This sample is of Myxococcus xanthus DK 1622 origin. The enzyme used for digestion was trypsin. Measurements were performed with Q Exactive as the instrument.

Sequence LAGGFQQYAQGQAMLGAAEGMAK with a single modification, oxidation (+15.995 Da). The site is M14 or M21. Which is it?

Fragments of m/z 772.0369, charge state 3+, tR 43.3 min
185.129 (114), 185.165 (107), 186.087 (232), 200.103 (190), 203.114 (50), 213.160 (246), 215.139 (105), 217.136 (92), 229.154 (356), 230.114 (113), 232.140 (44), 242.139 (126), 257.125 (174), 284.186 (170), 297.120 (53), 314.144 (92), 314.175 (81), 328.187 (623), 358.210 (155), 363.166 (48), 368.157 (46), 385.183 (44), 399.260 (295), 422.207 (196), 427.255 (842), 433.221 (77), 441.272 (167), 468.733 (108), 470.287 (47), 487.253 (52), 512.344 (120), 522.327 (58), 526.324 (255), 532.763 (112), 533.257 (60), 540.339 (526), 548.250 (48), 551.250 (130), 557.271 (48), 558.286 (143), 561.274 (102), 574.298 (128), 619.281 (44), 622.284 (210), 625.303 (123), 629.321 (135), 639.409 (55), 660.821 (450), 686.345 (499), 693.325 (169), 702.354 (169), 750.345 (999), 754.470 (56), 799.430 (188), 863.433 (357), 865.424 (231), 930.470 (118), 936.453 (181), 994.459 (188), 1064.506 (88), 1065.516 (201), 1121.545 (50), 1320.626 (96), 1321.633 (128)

M21 carries the modification: LAGGFQQYAQGQAMLGAAEGM(ox)AK. ion(s): y6 at 622.284, y8 at 750.345 and y9 at 863.433 | fits: M21 | does not fit: M14.

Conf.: almost certain
Annotated peaks:
b2	185.129
internal AGG	186.087
internal GAA	200.103
internal AQG	257.125
internal QGQ	314.144
y4-64	358.210
internal QYA	363.166
internal AQGQ	385.183
y4	422.207
y5-64	487.253
y11^2	533.257
y5	551.250
b6-17	557.271
y6-64	558.286
b6	574.298
y6	622.284
y7-64	629.321
y8-64	686.345
y7	693.325
b7	702.354
y8	750.345
y9-64	799.430
y9	863.433
b8	865.424
y10-64	930.470
b9	936.453
y10	994.459
b10	1064.506
y11	1065.516
b11	1121.545
b13	1320.626
b13 13C	1321.633